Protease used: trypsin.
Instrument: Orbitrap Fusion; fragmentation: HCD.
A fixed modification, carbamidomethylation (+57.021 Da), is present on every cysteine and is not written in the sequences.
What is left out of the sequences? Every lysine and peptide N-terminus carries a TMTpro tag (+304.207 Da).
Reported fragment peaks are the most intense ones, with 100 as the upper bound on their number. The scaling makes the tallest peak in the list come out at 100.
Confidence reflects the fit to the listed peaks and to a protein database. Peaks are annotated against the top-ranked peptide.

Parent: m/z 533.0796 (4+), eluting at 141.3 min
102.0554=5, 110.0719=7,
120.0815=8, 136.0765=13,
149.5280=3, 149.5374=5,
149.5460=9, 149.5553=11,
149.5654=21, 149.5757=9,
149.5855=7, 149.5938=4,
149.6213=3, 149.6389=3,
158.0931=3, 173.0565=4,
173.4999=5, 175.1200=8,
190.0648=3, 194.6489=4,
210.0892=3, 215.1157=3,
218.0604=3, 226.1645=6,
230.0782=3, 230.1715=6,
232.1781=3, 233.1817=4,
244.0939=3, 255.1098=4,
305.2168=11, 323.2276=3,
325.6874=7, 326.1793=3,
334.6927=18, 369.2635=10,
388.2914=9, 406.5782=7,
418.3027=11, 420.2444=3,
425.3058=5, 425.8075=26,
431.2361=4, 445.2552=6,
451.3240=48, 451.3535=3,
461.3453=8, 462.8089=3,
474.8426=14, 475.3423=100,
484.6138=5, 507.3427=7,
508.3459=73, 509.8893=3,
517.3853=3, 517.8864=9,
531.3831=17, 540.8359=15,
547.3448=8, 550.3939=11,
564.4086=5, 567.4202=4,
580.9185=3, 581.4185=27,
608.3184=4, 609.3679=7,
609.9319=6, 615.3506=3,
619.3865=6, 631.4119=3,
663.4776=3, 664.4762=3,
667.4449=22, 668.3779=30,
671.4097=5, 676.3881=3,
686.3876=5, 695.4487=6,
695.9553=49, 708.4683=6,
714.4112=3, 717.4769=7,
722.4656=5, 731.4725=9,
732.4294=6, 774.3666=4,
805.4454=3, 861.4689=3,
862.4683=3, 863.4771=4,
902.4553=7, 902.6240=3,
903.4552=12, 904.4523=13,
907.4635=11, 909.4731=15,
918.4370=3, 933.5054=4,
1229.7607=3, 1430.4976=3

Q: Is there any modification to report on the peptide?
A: Negative.

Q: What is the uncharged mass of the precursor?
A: It is 2128.289 Da, since (m/z − 1.00728) × 4 gives that value.

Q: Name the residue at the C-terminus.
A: The residue is lysine (K).

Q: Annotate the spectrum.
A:
m/z 451.3240: y1 +K
m/z 226.1645: y1^2+
m/z 508.3459: y2 +G
m/z 668.3779: y3 +C
m/z 334.6927: y3^2+
m/z 369.2635: b1^2+ +K
m/z 425.8075: b2^2+ +L
m/z 475.3423: b3^2+ +V
m/z 581.4185: b5^2+ +IV
m/z 609.9319: b6^2+ +G
m/z 667.4449: b7^2+ +D
m/z 695.9553: b8^2+ +G
m/z 731.4725: b9^2+ +A
m/z 326.1793: y3-NH3^2+
m/z 722.4656: b9-H2O^2+
m/z 173.0565: internal GD
m/z 190.0648: internal CG-CO
m/z 218.0604: internal CG
m/z 230.0782: internal GDG
m/z 244.0939: internal DGA
m/z 305.2168: tag ion

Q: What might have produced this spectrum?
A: KLVIVGDGACGK (0.99)

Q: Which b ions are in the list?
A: b1, b2, b3, b5, b6, b7, b8 and b9.